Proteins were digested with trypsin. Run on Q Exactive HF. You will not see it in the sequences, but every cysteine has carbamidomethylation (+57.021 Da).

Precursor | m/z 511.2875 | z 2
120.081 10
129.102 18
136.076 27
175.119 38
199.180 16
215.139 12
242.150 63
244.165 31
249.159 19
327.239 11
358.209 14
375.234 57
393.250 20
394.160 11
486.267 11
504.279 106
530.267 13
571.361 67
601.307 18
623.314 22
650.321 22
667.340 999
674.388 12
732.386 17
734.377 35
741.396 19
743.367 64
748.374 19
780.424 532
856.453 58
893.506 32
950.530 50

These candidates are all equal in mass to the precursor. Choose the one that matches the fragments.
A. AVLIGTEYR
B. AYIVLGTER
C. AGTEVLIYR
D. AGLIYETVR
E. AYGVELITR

Answer: D (AGLIYETVR). Matched b and y ions per candidate: 2 for A, 3 for B, 3 for C, 8 for D and 2 for E.

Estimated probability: 0.99
What each peak is: 136.076 -> immonium Y, 175.119 -> y1, 242.150 -> b3, 358.209 -> y3-NH3, 375.234 -> y3, 394.160 -> internal-YET, 486.267 -> y4-H2O, 504.279 -> y4, 667.340 -> y5, 780.424 -> y6, 893.506 -> y7, 950.530 -> y8